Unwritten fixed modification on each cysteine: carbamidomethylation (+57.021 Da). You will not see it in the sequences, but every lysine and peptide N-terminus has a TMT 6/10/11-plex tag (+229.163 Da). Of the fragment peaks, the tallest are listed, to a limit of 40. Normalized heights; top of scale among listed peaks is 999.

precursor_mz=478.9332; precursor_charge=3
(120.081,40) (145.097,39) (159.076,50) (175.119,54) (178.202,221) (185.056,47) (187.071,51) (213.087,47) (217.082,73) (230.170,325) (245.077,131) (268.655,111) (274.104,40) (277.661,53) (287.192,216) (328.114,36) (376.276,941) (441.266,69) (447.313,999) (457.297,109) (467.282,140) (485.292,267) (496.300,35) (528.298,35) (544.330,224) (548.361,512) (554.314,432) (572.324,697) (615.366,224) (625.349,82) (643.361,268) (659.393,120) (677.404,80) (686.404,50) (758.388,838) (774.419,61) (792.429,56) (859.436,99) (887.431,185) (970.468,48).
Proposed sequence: GPTSADETAK - very high, 99%
Modified residues: only the fixed ones; Elemental formula: C55[13C]8H105N13[15N]2O22; Theoretical neutral mass: 1433.7768 Da; Mass error: +0.7 ppm; Intensity explained: 90%; Cleavages seen: 8 of 9; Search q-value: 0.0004; Protein match: tRNA (guanine(27)-N(2))-dimethyltransferase (Trmt1l, A2RSY6); Taxon: Mus musculus; Order taken from the database: P2-T3
Peak identities: y2 447.31, y1 376.28, b6 758.39, b4 572.32, y3 548.36, b4-H2O 554.31, intact tag 230.17, b5 643.36, b3 485.29, a4 544.33, a5 615.37, b1 287.19, b7 887.43, b3-H2O 467.28, int DE 245.08, y4-H2O 659.39, a3 457.30, a7 859.44, b5-H2O 625.35, y4 677.40, int DE-CO 217.08, y5-H2O 774.42, y5 792.43, int AD 187.07, int SA 159.08, b8-H2O 970.47, int SAD 274.10

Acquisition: Material from Mus musculus was analysed. The sample: run type: fraction series; material: liver; genotype: Hlcs floxed; time: 24 h fasted; tmt mix: eGFP-injected control and iCre-injected Hlcs liver knockout; fraction: 20. The peptides result from digestion with trypsin. Spectra from Orbitrap Fusion Lumos, fragmentation method HCD.